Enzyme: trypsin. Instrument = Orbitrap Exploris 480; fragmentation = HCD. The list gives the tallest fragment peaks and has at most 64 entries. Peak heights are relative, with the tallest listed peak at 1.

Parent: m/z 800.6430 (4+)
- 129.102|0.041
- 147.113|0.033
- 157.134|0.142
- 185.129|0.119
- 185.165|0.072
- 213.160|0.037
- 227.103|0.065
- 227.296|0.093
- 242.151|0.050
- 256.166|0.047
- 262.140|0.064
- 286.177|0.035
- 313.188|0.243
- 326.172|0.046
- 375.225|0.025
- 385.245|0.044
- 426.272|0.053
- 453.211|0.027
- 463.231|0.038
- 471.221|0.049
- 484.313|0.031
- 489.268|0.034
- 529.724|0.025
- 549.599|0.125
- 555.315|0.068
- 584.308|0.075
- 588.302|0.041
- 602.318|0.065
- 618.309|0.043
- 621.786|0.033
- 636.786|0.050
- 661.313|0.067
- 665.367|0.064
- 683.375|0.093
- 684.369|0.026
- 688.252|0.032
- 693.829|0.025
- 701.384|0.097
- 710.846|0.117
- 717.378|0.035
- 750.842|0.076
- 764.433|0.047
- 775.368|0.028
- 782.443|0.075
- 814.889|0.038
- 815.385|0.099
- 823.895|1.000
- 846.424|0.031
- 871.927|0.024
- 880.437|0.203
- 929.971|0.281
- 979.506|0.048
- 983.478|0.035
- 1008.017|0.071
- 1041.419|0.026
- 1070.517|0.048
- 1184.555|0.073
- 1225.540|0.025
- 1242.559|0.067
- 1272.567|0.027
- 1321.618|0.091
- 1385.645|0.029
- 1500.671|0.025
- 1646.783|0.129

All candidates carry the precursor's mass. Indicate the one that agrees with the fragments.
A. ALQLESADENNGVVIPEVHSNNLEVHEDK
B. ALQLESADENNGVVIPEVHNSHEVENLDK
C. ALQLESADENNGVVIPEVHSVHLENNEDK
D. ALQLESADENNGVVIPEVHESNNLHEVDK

B, sequence ALQLESADENNGVVIPEVHNSHEVENLDK.

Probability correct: 0.99
Peak labels: 823.90 -> y14++; 929.97 -> y16++; 313.19 -> b3+; 880.44 -> y15++; 157.13 -> a2+; 1646.78 -> y14+; 549.60 -> y14+++; 185.13 -> b2+; 710.85 -> y12++; 815.39 -> y14-NH3++; 1321.62 -> y11+; 1184.56 -> y10+; 185.17 -> int. VI-CO; 1008.02 -> y18++; 555.32 -> b5+; 661.31 -> y11++; 1242.56 -> b12+; 227.10 -> int. PE; 262.14 -> y2+; 426.27 -> b4+; 242.15 -> int. LQ; 1070.52 -> y9+; 979.51 -> y17++; 256.17 -> int. GVV; 326.17 -> int. PEV; 618.31 -> y5+; 129.10 -> y1-H2O+; 814.89 -> y14-H2O++; 463.23 -> int. PEVH; 213.16 -> int. VI; 983.48 -> y8+; 717.38 -> y6+; 489.27 -> y4+; 147.11 -> y1+; 846.42 -> y7+; 775.37 -> y13++; 453.21 -> int. SHEV; 375.23 -> y3+; 1225.54 -> b12-NH3+; 871.93 -> y15-NH3++